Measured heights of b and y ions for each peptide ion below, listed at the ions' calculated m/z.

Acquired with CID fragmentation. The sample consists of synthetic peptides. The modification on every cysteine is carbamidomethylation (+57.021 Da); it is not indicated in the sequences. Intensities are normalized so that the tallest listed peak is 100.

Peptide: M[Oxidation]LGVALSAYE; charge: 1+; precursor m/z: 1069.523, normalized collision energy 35
922.4703; 100% (b9),
809.4039; 23% (y8),
759.4069; 36% (b8),
752.3825; 3% (y7),
688.3698; 15% (b7),
653.3141; 13% (y6),
601.3378; 24% (b6),
582.2770; 9% (y5),
488.2537; 7% (b5),
469.1929; 2% (y4),
417.2166; 2% (b4)

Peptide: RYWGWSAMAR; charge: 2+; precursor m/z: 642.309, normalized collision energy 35
1127.5092; 100% (y9),
1109.4985; 94% (b9),
1038.4614; 56% (b8),
964.4458; 67% (y8),
907.4210; 67% (b7),
836.3839; 17% (b6),
778.3665; 44% (y7),
749.3518; 28% (b5),
721.3450; 17% (y6),
564.2582; 6% (y9++),
563.2725; 17% (b4),
555.2529; 11% (b9++),
535.2657; 17% (y5),
519.7344; 6% (b8++),
506.2510; 11% (b3),
454.2141; 6% (b7++),
448.2337; 6% (y4),
377.1966; 11% (y3)

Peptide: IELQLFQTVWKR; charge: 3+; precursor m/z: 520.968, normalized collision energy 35
724.4064; 12% (y11++),
659.8851; 100% (y10++),
603.3431; 7% (y9++),
539.3138; 4% (y8++),
489.2932; 1% (y3),
484.2766; 1% (b4),
482.7718; 5% (y7++),
356.2180; 2% (b3),
243.1339; 11% (b2)

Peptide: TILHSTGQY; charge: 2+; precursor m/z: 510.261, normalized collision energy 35
838.4418; 100% (b8),
805.3839; 71% (y7),
710.3832; 12% (b7),
692.2998; 11% (y6),
653.3617; 13% (b6),
555.2409; 4% (y5),
552.3140; 3% (b5),
468.2089; 2% (y4),
465.2820; 8% (b4),
459.7376; 2% (y8++),
419.7245; 36% (b8++),
403.1956; 2% (y7++),
367.1612; 5% (y3),
355.6952; 1% (b7++),
346.6536; 1% (y6++),
328.2231; 3% (b3),
310.1397; 4% (y2),
215.1390; 24% (b2),
182.0812; 35% (y1)

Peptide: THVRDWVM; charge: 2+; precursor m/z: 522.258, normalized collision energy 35
894.4581; 15% (b7),
805.4025; 20% (y6),
795.3896; 10% (b6),
706.3341; 7% (y5),
609.3104; 7% (b5),
494.2834; 9% (b4),
471.7343; 11% (y7++),
447.7327; 100% (b7++),
435.2061; 4% (y3),
403.2049; 1% (y6++),
398.1985; 21% (b6++),
338.1823; 6% (b3),
249.1267; 3% (y2),
239.1139; 12% (b2),
150.0583; 2% (y1)

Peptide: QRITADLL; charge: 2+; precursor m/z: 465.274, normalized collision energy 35
798.4468; 40% (b7),
685.3628; 26% (b6),
645.3818; 3% (y6),
570.3358; 8% (b5),
532.2977; 2% (y5),
499.2987; 5% (b4),
431.2500; 2% (y4),
401.2451; 1% (y7++),
399.7271; 100% (b7++),
398.2510; 3% (b3),
360.2129; 3% (y3),
343.1850; 11% (b6++),
285.1670; 3% (b2),
245.1860; 10% (y2),
132.1019; 1% (y1)

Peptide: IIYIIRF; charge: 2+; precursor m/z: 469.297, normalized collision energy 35
824.5029; 2% (y6),
772.5080; 10% (b6),
711.4188; 100% (y5),
616.4069; 2% (b5),
548.3555; 11% (y4),
503.3228; 6% (b4),
435.2714; 10% (y3),
412.7551; 2% (y6++),
390.2387; 9% (b3),
386.7576; 16% (b6++),
356.2130; 9% (y5++),
322.1874; 3% (y2),
227.1754; 31% (b2),
166.0863; 4% (y1)

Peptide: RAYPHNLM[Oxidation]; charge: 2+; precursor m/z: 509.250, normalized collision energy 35
852.4475; 16% (b7),
790.3552; 1% (y6),
739.3634; 25% (b6),
627.2919; 32% (y5),
625.3205; 33% (b5),
530.2391; 5% (y4),
488.2616; 5% (b4),
431.1998; 4% (y7++),
426.7274; 100% (b7++),
395.6812; 3% (y6++),
393.1802; 10% (y3),
391.2088; 41% (b3),
370.1854; 100% (b6++),
313.1639; 9% (b5++),
279.1373; 15% (y2),
244.6344; 2% (b4++),
228.1455; 5% (b2),
166.0532; 9% (y1)

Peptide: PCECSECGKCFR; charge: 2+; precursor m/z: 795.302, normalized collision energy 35
1415.4847; 4% (b11),
1332.5129; 42% (y10),
1203.4703; 33% (y9),
1108.3856; 9% (b9),
1043.4397; 36% (y8),
956.4077; 14% (y7),
923.2692; 8% (b7),
827.3651; 46% (y6),
763.2385; 29% (b6),
746.7755; 100% (y11++),
667.3344; 60% (y5),
666.7601; 14% (y10++),
634.1960; 11% (b5),
610.3130; 11% (y4),
602.2388; 11% (y9++),
554.6965; 2% (b9++),
547.1639; 13% (b4),
522.2235; 2% (y8++),
482.2180; 20% (y3),
478.7075; 5% (y7++),
414.1862; 6% (y6++),
387.1333; 17% (b3),
322.1874; 16% (y2),
258.0907; 8% (b2)

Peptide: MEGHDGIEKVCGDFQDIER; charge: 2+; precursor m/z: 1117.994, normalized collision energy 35
1931.8262; 4% (b17),
1818.7422; 25% (b16),
1780.8170; 10% (y15),
1703.7152; 2% (b15),
1665.7900; 65% (y14),
1608.7687; 4% (y13),
1575.6566; 5% (b14),
1495.6846; 45% (y12),
1428.5883; 65% (b13),
1366.6420; 43% (y11),
1313.5613; 2% (b12),
1256.5398; 13% (b11),
1238.5470; 53% (y10),
1139.4786; 69% (y9),
1096.5092; 13% (b10),
1052.4736; 4% (y18++),
1030.9380; 2% (b18++),
997.4407; 22% (b9),
987.9523; 77% (y17++),
979.4479; 43% (y8),
966.4167; 1% (b17++),
959.4416; 13% (y16++),
922.4265; 8% (y7),
890.9122; 7% (y15++),
869.3458; 33% (b8),
852.3613; 3% (b15++),
833.3987; 9% (y14++),
807.3995; 100% (y6),
804.8879; 1% (y13++),
740.3032; 25% (b7),
683.8246; 1% (y11++),
660.3311; 5% (y5),
627.2191; 6% (b6),
619.7772; 1% (y10++),
570.1977; 48% (b5),
548.7582; 1% (b10++),
532.2725; 8% (y4),
499.2240; 1% (b9++),
455.1707; 6% (b4),
417.2456; 31% (y3)

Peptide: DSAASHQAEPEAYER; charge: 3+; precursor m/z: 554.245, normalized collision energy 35
897.3697; 37% (b9),
893.4000; 2% (y7),
768.3271; 4% (b8),
764.3574; 51% (y6),
729.8340; 14% (y13++),
694.3155; 16% (y12++),
679.2864; 1% (b13++),
667.3046; 4% (y5),
658.7969; 11% (y11++),
615.2809; 1% (y10++),
597.7547; 6% (b12++),
538.2620; 8% (y4),
497.7149; 2% (b10++),
467.2249; 6% (y3),
449.1885; 48% (b9++),
447.2036; 2% (y7++),
384.6672; 4% (b8++),
382.6823; 100% (y6++),
345.1405; 3% (b4),
304.1616; 1% (y2),
274.1034; 2% (b3),
203.0663; 2% (b2),
175.1190; 2% (y1)

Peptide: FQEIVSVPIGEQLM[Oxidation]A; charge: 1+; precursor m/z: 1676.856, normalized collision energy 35
1401.7294; 2% (y13),
1327.6892; 1% (b12),
1159.6028; 2% (y11),
1060.5343; 4% (y10),
973.5023; 4% (y9),
874.4339; 100% (y8),
803.4298; 2% (b7),
704.3614; 2% (b6)

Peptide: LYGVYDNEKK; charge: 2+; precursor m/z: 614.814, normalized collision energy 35
1115.5367; 5% (y9),
1082.5153; 6% (b9),
954.4203; 11% (b8),
952.4734; 100% (y8),
895.4520; 10% (y7),
796.3835; 89% (y6),
711.3348; 7% (b6),
633.3203; 14% (y5),
596.3079; 6% (b5),
558.2720; 51% (y9++),
518.2933; 16% (y4),
476.7404; 57% (y8++),
448.2296; 1% (y7++),
433.2445; 8% (b4),
398.6954; 5% (y6++),
334.1761; 19% (b3),
277.1547; 19% (b2),
275.2078; 10% (y2)